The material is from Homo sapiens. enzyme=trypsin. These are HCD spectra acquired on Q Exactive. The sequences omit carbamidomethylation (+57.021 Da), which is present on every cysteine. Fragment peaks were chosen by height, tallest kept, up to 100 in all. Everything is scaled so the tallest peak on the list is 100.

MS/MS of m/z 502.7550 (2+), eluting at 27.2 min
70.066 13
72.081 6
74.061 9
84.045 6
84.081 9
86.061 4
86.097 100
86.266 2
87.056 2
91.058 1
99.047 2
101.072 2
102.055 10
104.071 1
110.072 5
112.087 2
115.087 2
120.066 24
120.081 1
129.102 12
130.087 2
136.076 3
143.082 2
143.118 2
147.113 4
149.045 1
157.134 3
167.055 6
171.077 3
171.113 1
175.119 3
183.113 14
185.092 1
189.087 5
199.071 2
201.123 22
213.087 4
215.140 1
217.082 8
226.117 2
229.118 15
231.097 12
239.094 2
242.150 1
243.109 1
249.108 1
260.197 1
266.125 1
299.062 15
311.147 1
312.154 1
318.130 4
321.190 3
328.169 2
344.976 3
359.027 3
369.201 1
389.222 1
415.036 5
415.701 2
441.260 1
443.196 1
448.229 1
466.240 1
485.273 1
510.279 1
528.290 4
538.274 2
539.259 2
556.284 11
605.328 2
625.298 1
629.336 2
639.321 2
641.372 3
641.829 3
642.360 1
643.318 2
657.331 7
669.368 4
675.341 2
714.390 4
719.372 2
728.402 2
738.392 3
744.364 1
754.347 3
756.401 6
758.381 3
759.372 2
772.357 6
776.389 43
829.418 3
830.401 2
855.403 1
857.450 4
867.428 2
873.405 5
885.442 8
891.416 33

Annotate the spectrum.
120.066 [y1]; 249.108 [y2]; 605.328 [y5]; 719.372 [y6]; 776.389 [y7]; 891.416 [y8]; 229.118 [b2]; 556.284 [b5]; 669.368 [b6]; 756.401 [b7]; 885.442 [b8]; 102.055 [y1-H2O]; 231.097 [y2-H2O]; 318.130 [y3-H2O]; 758.381 [y7-H2O]; 873.405 [y8-H2O]; 538.274 [b5-H2O]; 539.259 [b5-NH3]; 738.392 [b7-H2O]; 867.428 [b8-H2O]; 201.123 [a2]; 528.290 [a5]; 641.372 [a6]; 728.402 [a7]; 857.450 [a8]; 189.087 [int SE-CO]; 199.071 [int SE-H2O]; 217.082 [int SE]; 441.260 [int GNRI]; 74.061 [imm. T]; 84.045 [imm. E-H2O]; 86.097 [imm. L/I]; 87.056 [imm. N]; 112.087 [imm. R-NH3]

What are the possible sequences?
LDGNRISET, high, 99%

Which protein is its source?
Lumican (LUM, P51884), residues 311 to 319.

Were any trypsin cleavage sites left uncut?
1; cleavage was missed after R5.

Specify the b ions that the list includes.
b2, b5, b6, b7 and b8.